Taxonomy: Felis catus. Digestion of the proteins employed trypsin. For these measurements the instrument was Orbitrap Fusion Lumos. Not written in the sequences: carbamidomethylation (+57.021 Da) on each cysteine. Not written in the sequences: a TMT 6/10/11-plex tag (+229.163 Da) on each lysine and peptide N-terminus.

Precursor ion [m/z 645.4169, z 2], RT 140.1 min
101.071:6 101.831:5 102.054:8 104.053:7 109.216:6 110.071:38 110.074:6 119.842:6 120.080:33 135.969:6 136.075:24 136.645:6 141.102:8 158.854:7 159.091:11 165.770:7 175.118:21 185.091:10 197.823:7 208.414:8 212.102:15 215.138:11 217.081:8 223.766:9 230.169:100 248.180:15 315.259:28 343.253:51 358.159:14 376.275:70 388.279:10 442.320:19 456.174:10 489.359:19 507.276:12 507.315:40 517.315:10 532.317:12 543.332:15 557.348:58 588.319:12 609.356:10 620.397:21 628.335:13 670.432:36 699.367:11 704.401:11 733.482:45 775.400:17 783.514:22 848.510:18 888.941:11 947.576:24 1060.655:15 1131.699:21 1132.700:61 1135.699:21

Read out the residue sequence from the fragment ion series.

For the precursor at m/z 645.4169 in charge state 2+, the neutral mass is 1288.819 Da.

Take water plus a proton (19.018) as the start and read the y series from the C-terminus:
y1 376.275: +357.257 = K(+229.16)
y2 507.315: +131.040 = M
y3 620.397: +113.082 = L/I
y4 733.482: +113.085 = L/I
y5 848.510: +115.028 = D
y6 947.576: +99.066 = V
Between the last y ion and the whole peptide (MH+): 342.25 = L/I with the terminal +229.16

b ladder, starting at 1.007 for a proton, read from the N-terminus:
b1 343.253: +342.246 = L/I with the terminal +229.16
b2 442.320: +99.067 = V
b3 557.348: +115.028 = D
b4 670.432: +113.084 = L/I
b5 783.514: +113.082 = L/I
Step from the last b ion to MH+ less water: 488.30 = perhaps K(+229.16) + M (order unknown)

The matched sequence, IVDLIMK, has a theoretical mass of 1288.819 Da. These steps cannot tell L from I.

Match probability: 99%
Identified fragments: y1 = 376.28, y2 = 507.32, y3 = 620.40, y4 = 733.48, y5 = 848.51, y6 = 947.58, b1 = 343.25, b2 = 442.32, b3 = 557.35, b4 = 670.43, b5 = 783.51, a1 = 315.26, M immonium = 104.05, intact tag = 230.17